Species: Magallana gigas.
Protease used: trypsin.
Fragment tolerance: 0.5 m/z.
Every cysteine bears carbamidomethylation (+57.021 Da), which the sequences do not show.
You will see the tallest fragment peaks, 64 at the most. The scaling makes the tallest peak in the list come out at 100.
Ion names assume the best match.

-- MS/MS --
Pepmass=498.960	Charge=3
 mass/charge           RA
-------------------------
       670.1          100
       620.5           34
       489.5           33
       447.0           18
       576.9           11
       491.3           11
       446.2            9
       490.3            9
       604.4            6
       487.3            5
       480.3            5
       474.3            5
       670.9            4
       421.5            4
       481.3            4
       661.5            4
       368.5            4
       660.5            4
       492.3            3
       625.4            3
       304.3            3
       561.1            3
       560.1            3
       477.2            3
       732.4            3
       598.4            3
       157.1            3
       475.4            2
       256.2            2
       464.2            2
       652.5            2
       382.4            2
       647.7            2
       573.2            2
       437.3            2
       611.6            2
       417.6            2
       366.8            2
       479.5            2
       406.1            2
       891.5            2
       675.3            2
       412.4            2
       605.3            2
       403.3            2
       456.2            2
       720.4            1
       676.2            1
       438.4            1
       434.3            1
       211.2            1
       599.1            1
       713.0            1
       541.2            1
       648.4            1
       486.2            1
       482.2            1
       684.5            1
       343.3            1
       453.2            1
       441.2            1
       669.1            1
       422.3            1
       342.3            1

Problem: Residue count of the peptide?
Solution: 15 residues long.

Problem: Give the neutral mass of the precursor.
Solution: Neutral mass = 3 × (m/z − 1.00728) = 1493.858 Da.

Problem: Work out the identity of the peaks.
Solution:
* 157.1 = b2
* 256.2 = b3
* 446.2 = b9++
* 491.3 = y5
* 492.3 = y5 iso1
* 576.9 = y11++
* 604.4 = y6
* 605.3 = y6 iso1
* 620.5 = y12++
* 670.1 = y13++
* 732.4 = y7

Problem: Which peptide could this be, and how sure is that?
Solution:
* GVVSGHILQIGSISK 0.99